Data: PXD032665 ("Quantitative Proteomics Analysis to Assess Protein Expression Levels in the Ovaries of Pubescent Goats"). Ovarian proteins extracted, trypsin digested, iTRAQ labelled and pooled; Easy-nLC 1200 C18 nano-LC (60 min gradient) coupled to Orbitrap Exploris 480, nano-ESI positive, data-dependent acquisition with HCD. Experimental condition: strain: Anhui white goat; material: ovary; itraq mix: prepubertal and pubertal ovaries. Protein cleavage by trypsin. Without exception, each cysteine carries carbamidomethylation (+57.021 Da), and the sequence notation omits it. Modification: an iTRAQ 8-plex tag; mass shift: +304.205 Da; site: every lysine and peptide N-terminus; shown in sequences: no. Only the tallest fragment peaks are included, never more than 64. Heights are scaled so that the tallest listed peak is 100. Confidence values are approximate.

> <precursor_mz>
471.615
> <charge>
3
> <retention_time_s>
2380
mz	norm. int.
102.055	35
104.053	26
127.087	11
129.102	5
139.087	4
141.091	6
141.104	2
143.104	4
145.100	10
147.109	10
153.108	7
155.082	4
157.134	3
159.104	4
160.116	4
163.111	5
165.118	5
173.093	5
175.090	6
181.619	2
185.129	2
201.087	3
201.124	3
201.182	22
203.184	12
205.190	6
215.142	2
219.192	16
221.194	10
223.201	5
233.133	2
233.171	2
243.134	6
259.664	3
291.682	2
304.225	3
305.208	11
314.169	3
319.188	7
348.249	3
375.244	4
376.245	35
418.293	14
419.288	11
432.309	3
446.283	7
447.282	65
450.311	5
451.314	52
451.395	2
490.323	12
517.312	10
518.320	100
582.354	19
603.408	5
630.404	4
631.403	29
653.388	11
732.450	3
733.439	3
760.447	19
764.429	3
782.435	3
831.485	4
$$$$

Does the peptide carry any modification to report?
None to report.

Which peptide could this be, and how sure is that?
AAALEAMK
Estimated confidence: almost certain

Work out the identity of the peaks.
b3 (518.32) | b2 (447.28) | y1 (451.31) | E immonium (102.06) | b1 (376.25) | b4 (631.40) | M immonium (104.05) | b5 (760.45) | y2 (582.35) | a3 (490.32) | y3 (653.39) | intact tag (305.21) | a2 (419.29) | int. LE (243.13) | a4 (603.41) | b6 (831.49) | y4 (782.44) | a1 (348.25) | int. AL-CO (157.13) | a5 (732.45) | int. ALE (314.17) | int. EA (201.09) | y4-H2O (764.43) | y2++ (291.68) | int. AL (185.13)